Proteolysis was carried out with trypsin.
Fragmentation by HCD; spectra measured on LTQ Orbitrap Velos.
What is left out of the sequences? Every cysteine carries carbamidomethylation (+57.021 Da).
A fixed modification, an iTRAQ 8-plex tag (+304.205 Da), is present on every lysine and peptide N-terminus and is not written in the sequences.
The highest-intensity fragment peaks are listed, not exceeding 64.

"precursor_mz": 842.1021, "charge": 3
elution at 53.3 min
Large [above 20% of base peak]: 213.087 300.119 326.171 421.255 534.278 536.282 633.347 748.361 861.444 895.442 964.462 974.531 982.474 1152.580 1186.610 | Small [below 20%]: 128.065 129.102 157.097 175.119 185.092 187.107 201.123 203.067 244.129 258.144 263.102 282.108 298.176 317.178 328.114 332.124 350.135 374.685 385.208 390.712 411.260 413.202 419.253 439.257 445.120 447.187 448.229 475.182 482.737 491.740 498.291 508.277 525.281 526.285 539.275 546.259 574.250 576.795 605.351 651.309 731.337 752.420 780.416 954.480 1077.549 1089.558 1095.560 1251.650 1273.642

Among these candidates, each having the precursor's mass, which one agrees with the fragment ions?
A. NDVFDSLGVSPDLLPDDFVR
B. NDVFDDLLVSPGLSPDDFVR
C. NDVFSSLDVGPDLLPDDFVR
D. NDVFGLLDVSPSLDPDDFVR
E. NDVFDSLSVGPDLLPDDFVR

Answer: A

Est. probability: 0.99
Fragment annotation:
internal GV-CO	129.10
internal GV	157.10
y1+	175.12
internal SP	185.09
internal VS	187.11
internal SL	201.12
internal DS	203.07
internal PD	213.09
internal GVS	244.13
internal SLG	258.14
internal FD	263.10
internal SPD-H2O	282.11
internal SPD	300.12
internal PDL	326.17
internal PDD	328.11
internal FDS-H2O	332.12
internal FDS	350.14
y6++	374.69
internal SPDL	413.20
b1+	419.25
y3+	421.26
internal PDLL	439.26
internal PDDF	475.18
b2+	534.28
y4+	536.28
internal PDDFV	574.25
a3+	605.35
b3+	633.35
y5+	651.31
y6-NH3+	731.34
y6+	748.36
a4+	752.42
b4+	780.42
y7+	861.44
b5+	895.44
a6+	954.48
b6-H2O+	964.46
y8+	974.53
b6+	982.47
b7-H2O+	1077.55
y9+	1089.56
b7+	1095.56
b8+	1152.58
y10+	1186.61
b9+	1251.65
y11+	1273.64